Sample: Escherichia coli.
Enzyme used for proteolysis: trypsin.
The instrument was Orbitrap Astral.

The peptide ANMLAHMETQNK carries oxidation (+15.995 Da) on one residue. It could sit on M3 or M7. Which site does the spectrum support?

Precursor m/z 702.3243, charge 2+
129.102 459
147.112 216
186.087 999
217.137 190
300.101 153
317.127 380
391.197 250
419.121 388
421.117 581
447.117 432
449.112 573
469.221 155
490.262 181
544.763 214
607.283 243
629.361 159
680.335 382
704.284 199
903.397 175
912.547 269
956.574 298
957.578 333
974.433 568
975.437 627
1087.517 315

Position of the modification: M7. Written out: ANMLAHM[Oxidation]ETQNK. The site that agrees with b3 at 317.127, y8 at 974.433 and y9 at 1087.517 is M7 and not M3.

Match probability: 99%
Marked peaks: 129.102 y1-H2O, 147.112 y1, 186.087 b2, 300.101 b3-NH3, 317.127 b3, 469.221 internal LAHM[Oxidation], 490.262 y4, 903.397 y7, 974.433 y8, 975.437 y8 iso1, 1087.517 y9